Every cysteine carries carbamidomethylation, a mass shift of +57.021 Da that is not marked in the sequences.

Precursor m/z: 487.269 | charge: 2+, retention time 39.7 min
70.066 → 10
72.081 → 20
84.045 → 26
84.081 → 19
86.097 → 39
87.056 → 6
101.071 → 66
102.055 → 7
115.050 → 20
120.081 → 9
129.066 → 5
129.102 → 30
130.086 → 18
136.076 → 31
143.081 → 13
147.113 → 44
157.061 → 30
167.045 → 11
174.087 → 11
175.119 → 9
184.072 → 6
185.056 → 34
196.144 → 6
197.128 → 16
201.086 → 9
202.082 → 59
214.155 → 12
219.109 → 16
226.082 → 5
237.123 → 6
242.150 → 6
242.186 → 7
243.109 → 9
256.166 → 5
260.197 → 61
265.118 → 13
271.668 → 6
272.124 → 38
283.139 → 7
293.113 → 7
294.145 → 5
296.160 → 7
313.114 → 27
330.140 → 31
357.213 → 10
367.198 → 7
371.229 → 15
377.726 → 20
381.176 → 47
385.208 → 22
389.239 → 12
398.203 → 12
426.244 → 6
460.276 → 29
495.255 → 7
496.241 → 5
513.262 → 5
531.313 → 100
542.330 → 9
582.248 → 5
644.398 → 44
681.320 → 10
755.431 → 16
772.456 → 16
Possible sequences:
#1 SNQIAAEIK (confident)
Modified residues: none | Elemental formula: C41H72N12O15 | Share of listed intensity explained: 71% | Bond coverage: 7 of 8 | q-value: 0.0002
Identified fragments: 531.313 = y5, 101.071 = Imm-Q, 260.197 = y2, 202.082 = b2, 147.113 = y1, 644.398 = y6, 86.097 = Imm-L/I, 272.124 = int(AAE), 185.056 = b2-NH3, 330.140 = b3, 129.102 = y1-H2O, 460.276 = y4, 313.114 = b3-NH3, 84.045 = Imm-E-H2O, 385.208 = int(IAAE), 377.726 = y7-H2O^2+, 84.081 = Imm-K-NH3, 130.086 = y1-NH3, 772.456 = y7, 755.431 = y7-NH3, 371.229 = y3-H2O, 143.081 = int(AA), 214.155 = int(QI-CO), 389.239 = y3, 174.087 = a2, 201.086 = int(AE), 243.109 = int(NQ), 102.055 = Imm-E, 242.186 = y2-H2O, 184.072 = b2-H2O, 242.150 = int(QI), 87.056 = Imm-N, 256.166 = int(IAA)

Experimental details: Sample origin: Segatella baroniae B14. Recorded for this sample: strain: B14; material: cells; medium: M2-B. Protease for the digest: trypsin. The peptide ions were fragmented by HCD; the mass spectrometer was Q Exactive HF.